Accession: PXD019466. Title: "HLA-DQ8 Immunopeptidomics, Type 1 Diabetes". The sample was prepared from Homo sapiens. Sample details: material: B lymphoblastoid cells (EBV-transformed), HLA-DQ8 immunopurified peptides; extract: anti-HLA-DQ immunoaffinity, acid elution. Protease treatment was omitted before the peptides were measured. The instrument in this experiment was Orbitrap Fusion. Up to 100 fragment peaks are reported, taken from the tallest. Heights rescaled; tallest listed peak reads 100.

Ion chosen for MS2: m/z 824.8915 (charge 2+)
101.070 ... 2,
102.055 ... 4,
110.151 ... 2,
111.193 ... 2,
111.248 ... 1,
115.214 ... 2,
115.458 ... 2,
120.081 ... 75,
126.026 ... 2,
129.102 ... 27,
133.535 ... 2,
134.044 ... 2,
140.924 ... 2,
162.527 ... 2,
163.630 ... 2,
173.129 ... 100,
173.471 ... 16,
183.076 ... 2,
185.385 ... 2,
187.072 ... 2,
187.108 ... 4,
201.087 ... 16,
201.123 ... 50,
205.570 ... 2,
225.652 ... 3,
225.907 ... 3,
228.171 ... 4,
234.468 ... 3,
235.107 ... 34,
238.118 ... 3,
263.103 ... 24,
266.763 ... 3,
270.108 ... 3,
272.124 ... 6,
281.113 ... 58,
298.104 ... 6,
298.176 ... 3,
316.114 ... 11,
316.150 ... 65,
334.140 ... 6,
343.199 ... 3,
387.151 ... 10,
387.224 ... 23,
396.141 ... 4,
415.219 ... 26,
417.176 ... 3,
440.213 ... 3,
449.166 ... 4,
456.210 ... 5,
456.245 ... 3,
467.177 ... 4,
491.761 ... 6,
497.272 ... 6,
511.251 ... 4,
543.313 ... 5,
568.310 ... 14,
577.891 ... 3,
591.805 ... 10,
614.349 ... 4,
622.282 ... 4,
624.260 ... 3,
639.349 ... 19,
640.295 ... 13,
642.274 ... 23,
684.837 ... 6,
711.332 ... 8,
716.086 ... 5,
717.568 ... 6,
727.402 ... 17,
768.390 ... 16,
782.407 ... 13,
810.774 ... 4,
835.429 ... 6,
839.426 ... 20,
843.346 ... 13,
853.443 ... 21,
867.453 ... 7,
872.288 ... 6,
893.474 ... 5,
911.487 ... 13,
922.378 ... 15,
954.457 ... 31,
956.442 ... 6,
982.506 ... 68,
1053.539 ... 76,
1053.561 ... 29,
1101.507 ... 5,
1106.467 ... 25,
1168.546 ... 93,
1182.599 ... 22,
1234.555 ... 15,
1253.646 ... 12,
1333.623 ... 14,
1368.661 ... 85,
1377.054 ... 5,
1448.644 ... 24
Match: TVDVKPSPSAAEADFD [secure]
PTMs: none; Chemical formula: C71H109N17O28; Precursor error: +3.4 ppm; Protein match: Tax1-binding protein 1 (TAX1BP1, Q86VP1); Location: 502-517; Neutral mass: 1647.768 Da
Peak identities: 134.044 y1 | 281.113 y2 | 396.141 y3 | 467.177 y4 | 922.378 y9 | 1106.467 y11 | 1234.555 y12 | 1333.623 y13 | 1448.644 y14 | 201.123 b2 | 316.150 b3 | 415.219 b4 | 543.313 b5 | 727.402 b7 | 911.487 b9 | 456.245 b9++ | 982.506 b10 | 491.761 b10++ | 1053.561 b11 | 1182.599 b12 | 591.805 b12++ | 1253.646 b13 | 1368.661 b14 | 684.837 b14++ | 263.103 y2-H2O | 449.166 y4-H2O | 893.474 b9-H2O | 173.129 a2 | 387.224 a4 | 183.076 internal AE-H2O | 187.072 internal AD | 201.087 internal AE | 228.171 internal VK | 272.124 internal SPS | 298.104 internal EAD-H2O | 316.114 internal EAD | 334.140 internal ADF | 343.199 internal DVK | 387.151 internal AEAD | 440.213 internal PSPSA | 456.210 internal PSAAE | 511.251 internal PSPSAA | 102.055 imm(E) | 120.081 imm(F)